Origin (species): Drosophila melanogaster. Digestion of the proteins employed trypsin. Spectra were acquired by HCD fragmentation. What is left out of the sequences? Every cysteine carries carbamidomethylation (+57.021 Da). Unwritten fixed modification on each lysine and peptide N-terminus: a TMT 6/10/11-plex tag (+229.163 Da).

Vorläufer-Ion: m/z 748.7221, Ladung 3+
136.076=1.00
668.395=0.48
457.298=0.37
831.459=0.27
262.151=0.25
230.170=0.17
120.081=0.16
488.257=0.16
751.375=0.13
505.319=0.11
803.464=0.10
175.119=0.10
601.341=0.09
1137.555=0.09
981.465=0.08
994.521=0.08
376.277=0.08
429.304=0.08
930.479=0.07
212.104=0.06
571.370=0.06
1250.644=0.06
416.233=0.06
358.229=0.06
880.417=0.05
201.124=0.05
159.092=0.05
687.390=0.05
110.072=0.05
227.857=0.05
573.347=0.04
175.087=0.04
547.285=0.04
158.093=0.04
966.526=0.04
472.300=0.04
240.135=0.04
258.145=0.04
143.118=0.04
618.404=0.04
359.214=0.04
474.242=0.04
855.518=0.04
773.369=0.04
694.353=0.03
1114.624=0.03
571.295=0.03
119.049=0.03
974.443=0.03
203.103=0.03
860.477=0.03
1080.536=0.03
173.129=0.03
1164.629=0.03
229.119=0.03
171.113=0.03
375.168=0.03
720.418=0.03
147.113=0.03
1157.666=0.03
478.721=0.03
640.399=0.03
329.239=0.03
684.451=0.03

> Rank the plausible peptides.
AGVPNYYLGVTEGFGLDSR (prob. 0.99)

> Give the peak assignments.
  136.076 immonium Y
  668.395 b5
  457.298 b3
  831.459 b6
  262.151 y2
  230.170 intact tag
  120.081 immonium F
  751.375 y7
  803.464 a6
  175.119 y1
  1137.555 y11
  981.465 y9
  994.521 b7
  429.304 a3
  212.104 int PN
  1250.644 y12
  358.229 b2
  880.417 y8
  201.124 int VT
  547.285 y5
  158.093 y1-NH3
  966.526 a7
  240.135 int GVT-H2O
  258.145 int GVT
  143.118 int LG-CO
  694.353 y6
  1080.536 y10
  173.129 int VT-CO
  1164.629 b9
  229.119 int LD
  171.113 int LG
  375.168 int PNY
  640.399 a5

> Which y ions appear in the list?
y1, y2, y5, y6, y7, y8, y9, y10, y11 and y12.

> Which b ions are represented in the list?
b2, b3, b5, b6, b7 and b9.

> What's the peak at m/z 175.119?
You are looking at y1 at m/z 175.119, which corresponds to the last residue (R), charge 1+.

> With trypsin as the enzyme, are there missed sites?
Zero.